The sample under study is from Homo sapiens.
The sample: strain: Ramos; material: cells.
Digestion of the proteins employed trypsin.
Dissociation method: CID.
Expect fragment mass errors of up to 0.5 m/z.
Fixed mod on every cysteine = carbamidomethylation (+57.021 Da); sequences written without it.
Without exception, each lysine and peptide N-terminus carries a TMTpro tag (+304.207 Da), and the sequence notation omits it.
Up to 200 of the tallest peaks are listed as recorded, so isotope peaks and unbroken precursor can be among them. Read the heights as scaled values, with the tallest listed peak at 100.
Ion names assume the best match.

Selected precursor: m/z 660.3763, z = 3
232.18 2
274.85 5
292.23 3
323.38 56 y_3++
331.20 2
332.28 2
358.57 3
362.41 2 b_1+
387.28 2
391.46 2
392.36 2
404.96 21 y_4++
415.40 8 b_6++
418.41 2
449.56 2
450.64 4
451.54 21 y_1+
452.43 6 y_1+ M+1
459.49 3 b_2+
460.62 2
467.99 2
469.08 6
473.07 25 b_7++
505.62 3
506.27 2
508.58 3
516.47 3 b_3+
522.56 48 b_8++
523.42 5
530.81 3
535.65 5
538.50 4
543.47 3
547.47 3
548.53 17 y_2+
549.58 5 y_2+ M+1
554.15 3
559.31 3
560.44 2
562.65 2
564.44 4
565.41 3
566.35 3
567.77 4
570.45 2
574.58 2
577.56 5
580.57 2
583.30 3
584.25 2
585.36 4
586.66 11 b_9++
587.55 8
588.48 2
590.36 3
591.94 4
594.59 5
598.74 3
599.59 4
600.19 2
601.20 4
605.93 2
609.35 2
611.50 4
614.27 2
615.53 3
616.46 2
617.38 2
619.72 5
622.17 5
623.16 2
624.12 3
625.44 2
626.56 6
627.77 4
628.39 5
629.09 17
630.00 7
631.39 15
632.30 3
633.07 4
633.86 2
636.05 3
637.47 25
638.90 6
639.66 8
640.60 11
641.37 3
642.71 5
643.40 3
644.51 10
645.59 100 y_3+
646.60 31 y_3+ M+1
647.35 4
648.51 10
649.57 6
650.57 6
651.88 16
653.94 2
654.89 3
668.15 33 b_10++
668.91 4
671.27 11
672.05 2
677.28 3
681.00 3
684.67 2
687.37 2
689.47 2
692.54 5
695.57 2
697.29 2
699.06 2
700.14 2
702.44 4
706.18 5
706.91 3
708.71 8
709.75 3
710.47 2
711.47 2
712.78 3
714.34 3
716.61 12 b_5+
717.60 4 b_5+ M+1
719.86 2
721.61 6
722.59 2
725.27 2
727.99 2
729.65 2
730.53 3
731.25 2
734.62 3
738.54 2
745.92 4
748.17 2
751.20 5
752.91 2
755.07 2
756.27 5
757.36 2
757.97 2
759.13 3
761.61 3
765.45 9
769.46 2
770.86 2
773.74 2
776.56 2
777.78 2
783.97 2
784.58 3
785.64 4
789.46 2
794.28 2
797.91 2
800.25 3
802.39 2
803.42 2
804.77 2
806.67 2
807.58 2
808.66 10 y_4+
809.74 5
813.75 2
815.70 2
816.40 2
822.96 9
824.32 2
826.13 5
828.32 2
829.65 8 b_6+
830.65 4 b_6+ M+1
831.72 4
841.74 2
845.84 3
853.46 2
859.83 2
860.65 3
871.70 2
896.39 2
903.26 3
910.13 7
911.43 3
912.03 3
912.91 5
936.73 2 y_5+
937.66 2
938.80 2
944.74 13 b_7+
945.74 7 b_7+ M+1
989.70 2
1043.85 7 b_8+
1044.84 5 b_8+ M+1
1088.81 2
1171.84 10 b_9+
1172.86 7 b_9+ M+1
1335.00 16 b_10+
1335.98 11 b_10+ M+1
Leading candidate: GPGAELDVQYPPK
Assignment confidence: almost certain, 99%
Formula: C78[13C]14H145N17[15N]4O26; Mass error: +2.5 ppm; Share of listed intensity explained: 45%; Backbone bonds with an ion: 11 of 12; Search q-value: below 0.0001; Source protein: B-cell receptor CD22 (CD22, P20273); Organism: Homo sapiens; Residues whose order the peaks leave open: A4-E5